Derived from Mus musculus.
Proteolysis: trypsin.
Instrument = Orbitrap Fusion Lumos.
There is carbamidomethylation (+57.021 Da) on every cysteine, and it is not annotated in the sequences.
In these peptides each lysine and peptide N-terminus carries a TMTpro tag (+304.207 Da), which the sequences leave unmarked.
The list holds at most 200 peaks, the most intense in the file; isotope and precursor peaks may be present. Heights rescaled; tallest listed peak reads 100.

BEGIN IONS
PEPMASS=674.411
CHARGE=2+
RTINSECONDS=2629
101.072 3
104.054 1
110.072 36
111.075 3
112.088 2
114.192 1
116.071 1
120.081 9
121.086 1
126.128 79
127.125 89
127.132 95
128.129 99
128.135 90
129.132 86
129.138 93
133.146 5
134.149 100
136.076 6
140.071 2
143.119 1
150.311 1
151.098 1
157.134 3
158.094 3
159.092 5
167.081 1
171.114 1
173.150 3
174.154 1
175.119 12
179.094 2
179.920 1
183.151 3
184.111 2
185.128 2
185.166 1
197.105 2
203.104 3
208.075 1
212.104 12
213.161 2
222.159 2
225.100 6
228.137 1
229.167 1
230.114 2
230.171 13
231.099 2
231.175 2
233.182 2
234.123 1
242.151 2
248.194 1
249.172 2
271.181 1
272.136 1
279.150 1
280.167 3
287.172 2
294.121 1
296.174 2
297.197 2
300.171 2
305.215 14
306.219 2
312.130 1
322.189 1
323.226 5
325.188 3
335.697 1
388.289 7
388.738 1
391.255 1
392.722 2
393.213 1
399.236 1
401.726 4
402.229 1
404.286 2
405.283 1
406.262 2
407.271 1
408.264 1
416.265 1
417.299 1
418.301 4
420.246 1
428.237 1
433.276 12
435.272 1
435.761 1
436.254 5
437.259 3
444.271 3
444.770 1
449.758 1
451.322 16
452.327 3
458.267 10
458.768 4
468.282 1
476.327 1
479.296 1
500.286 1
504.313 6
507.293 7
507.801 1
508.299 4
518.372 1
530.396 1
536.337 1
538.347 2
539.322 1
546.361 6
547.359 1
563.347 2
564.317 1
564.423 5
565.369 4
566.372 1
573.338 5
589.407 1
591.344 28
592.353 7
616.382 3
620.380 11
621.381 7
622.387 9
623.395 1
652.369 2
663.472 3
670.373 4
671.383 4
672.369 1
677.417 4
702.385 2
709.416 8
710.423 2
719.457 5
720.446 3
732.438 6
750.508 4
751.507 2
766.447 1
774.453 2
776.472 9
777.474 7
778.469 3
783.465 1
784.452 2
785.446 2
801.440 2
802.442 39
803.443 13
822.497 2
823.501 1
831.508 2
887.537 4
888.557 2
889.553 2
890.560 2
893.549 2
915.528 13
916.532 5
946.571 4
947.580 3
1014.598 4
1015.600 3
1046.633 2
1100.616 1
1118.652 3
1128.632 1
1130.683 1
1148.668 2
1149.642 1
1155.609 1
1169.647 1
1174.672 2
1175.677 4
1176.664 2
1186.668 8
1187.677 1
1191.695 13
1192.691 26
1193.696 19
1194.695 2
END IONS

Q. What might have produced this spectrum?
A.
1. QLWVTQLR (85%)

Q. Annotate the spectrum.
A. 175.119 y(1) +R, 416.265 y(3) +QL, 616.382 y(5) +VT, 802.442 y(6) +W, 401.726 y(6)++, 915.528 y(7) +L, 458.267 y(7)++, 433.276 b(1) +Q, 546.361 b(2) +L, 732.438 b(3) +W, 831.508 b(4) +V, 158.094 y(1)-NH3, 271.181 y(2)-NH3, 399.236 y(3)-NH3, 500.286 y(4)-NH3, 784.452 y(6)-H2O, 392.722 y(6)-H2O++, 393.213 y(6)-NH3++, 449.758 y(7)-NH3++, 405.283 a(1), 518.372 a(2), 101.072 Q immonium, 112.088 R-NH3 immonium, 159.092 W immonium, 305.215 intact tag, 126.128 reporter ion, 127.125 reporter ion, 127.132 reporter ion, 128.129 reporter ion, 128.135 reporter ion, 129.132 reporter ion, 129.138 reporter ion, 133.146 reporter ion, 134.149 reporter ion, 306.219 intact tag iso1, 402.229 y(6)++ iso1, 458.768 y(7)++ iso1, 547.359 b(2) iso1, 803.443 y(6) iso1, 916.532 y(7) iso1
Apparently also in the isolation window: MALVGLGVSHSVLK/3 at m/z 673.75, with 451.322 y(1), 507.293 b(2), 620.380 b(3), 663.472 y(3), 750.508 y(4), 776.472 b(5), 889.553 b(6), 946.571 b(7), 1130.683 y(8)